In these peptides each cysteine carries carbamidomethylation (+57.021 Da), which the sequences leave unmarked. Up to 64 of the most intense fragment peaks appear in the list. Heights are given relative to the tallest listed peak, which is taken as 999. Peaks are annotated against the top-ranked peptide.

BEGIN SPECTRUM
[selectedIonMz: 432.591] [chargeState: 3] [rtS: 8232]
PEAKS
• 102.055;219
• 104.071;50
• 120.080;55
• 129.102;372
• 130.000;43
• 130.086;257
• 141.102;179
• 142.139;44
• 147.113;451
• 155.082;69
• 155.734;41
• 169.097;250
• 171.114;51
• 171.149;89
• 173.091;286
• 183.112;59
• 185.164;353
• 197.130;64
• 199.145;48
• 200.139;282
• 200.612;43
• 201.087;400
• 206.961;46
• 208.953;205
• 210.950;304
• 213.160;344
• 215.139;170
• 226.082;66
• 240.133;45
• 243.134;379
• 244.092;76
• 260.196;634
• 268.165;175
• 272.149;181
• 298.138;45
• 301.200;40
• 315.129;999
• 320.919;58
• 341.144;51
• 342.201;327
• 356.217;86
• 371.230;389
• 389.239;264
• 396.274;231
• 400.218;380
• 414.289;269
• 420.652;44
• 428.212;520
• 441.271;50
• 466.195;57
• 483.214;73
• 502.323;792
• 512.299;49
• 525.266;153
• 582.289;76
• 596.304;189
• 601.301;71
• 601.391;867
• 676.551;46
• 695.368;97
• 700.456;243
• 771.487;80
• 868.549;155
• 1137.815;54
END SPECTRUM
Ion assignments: y1+ = 147.113 | y2+ = 260.196 | y3+ = 389.239 | y4+ = 502.323 | y5+ = 601.391 | y5++ = 301.200 | y6+ = 700.456 | y8+ = 868.549 | b2+ = 201.087 | b3+ = 315.129 | b4+ = 428.212 | b5+ = 525.266 | b6+ = 596.304 | b7+ = 695.368 | y1-H2O+ = 129.102 | y1-NH3+ = 130.086 | y3-H2O+ = 371.230 | a2+ = 173.091 | a4+ = 400.218 | internal PA-CO = 141.102 | internal PA = 169.097 | internal AV = 171.114 | internal VV-CO = 171.149 | internal VI-CO = 185.164 | internal VV = 199.145 | internal VI = 213.160 | internal IE-CO = 215.139 | internal EN-H2O = 226.082 | internal IE = 243.134 | internal EN = 244.092 | internal PAV = 268.165 | internal VIE = 342.201 | internal IEI = 356.217 | internal VVIE = 441.271 | imm(E) = 102.055
Top hit: AENIPAVVIEIK 99%
Monoisotopic mass: 1294.7497 Da
Backbone bonds with an ion: 10 of 11
Protein match: Proton-coupled zinc antiporter SLC30A1 (SLC30A1, Q9Y6M5)
Species: Homo sapiens
Residues whose order the peaks leave open: A1-E2

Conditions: Sample source (organism): Homo sapiens. Sample conditions: method: Q Exactive, LC-MS/MS. Digested with trypsin. Fragmentation type: HCD.